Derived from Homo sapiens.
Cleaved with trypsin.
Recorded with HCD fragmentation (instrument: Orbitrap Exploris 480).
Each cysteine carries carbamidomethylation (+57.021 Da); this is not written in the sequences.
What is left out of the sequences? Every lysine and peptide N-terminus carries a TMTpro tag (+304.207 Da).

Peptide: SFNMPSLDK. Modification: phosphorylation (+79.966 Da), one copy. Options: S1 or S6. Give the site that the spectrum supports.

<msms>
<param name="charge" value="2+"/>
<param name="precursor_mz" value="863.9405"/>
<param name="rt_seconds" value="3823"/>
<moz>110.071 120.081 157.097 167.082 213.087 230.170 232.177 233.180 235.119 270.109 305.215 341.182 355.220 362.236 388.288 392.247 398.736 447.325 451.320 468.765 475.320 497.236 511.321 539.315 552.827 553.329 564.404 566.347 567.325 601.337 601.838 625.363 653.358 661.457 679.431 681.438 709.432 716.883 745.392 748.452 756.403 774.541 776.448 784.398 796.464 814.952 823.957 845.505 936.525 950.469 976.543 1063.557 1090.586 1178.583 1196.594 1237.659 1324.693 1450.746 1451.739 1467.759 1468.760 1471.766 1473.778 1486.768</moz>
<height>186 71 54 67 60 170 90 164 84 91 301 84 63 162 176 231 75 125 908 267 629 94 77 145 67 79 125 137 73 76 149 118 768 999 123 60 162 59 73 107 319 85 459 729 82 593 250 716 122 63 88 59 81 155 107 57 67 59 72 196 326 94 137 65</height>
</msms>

The modification lies on S6, hence SFNMPS[Phospho]LDK. ion(s): b1 at 392.247, b3 at 653.358 and b4 at 784.398 | fits: S6 | does not fit: S1.

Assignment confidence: confident
Identified fragments:
y1	451.320
y2	566.347
y3	679.431
b1	392.247
b2	539.315
b3	653.358
b4	784.398
y4-98	748.452
y5-98	845.505
y6-98	976.543
y7-98	1090.586
y8-98	1237.659
b6-98	950.469
b7-98	1063.557
b8-98	1178.583
a2	511.321
a3	625.363
a4	756.403
prec-98^2	814.952
Imm-F	120.081
intact tag	305.215